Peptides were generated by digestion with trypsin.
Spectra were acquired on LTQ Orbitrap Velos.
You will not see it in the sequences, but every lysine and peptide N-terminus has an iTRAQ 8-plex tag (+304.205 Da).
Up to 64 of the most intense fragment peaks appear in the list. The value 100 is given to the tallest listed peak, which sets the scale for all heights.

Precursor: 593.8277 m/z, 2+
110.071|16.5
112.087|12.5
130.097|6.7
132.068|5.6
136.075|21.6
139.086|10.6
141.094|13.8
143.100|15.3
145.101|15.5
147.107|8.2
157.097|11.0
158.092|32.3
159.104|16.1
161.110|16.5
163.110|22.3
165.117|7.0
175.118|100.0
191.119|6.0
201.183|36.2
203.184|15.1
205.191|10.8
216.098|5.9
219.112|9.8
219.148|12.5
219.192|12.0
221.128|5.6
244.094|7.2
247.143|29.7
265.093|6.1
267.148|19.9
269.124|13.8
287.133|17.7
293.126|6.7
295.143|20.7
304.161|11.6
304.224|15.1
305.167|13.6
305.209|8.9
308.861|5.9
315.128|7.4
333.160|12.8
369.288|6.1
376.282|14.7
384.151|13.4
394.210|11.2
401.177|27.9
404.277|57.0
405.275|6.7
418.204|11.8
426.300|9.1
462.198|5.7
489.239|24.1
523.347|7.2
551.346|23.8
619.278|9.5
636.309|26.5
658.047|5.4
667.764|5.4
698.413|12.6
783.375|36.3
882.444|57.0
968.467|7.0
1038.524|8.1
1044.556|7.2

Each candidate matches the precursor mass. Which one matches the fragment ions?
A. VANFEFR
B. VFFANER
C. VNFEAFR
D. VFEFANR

B. Ion types: b and y; matched: 3 for A, 9 for B, 3 for C and 5 for D.

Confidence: high, 99%
Interpreted peaks: 175.12: y1 | 404.28: b1 | 783.38: y6 | 158.09: y1-NH3 | 401.18: y3-NH3 | 636.31: y5 | 489.24: y4 | 551.35: b2 | 287.13: y2-NH3 | 376.28: a1 | 698.41: b3 | 112.09: Imm-R-NH3 | 418.20: y3 | 304.16: y2 | 619.28: y5-NH3 | 305.21: tag ion | 315.13: int(ANE) | 523.35: a2 | 462.20: int(FANE)